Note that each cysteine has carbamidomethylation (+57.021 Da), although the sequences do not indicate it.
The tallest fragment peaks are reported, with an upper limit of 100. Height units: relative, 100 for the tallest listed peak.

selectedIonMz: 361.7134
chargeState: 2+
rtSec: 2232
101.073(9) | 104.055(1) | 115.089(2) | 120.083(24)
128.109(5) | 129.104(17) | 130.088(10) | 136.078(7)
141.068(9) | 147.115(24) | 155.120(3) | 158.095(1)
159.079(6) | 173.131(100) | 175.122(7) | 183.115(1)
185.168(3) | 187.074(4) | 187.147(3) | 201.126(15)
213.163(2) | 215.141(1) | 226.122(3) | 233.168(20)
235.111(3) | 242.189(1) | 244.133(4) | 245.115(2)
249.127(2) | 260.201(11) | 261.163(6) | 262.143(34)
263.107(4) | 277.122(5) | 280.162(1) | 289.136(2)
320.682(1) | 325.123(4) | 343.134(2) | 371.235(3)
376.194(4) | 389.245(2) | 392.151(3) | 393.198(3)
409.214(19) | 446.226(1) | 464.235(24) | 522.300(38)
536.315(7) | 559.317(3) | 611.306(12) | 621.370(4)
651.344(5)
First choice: TVIFSGV
Confidence: 0.95
Lower-ranked matches: n/a
Mods: none
Formula: C34H55N7O10
Monoisotopic mass: 721.4010 Da
Error: +15.5 ppm
Peptide ends: one end was not made by the enzyme
Peak annotations:
262.143 → y(3)
409.214 → y(4)
522.300 → y(5)
621.370 → y(6)
201.126 → b(2)
244.133 → y(3)-H2O
183.115 → b(2)-H2O
173.131 → a(2)
185.168 → internal VI-CO
213.163 → internal VI
233.168 → internal IF-CO
235.111 → internal FS
261.163 → internal IF
120.083 → F immonium

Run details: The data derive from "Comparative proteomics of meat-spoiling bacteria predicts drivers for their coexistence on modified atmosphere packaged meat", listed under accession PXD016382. Peptides were produced with trypsin as the protease. The spectra come from Q Exactive HF-X, and fragmentation was by HCD.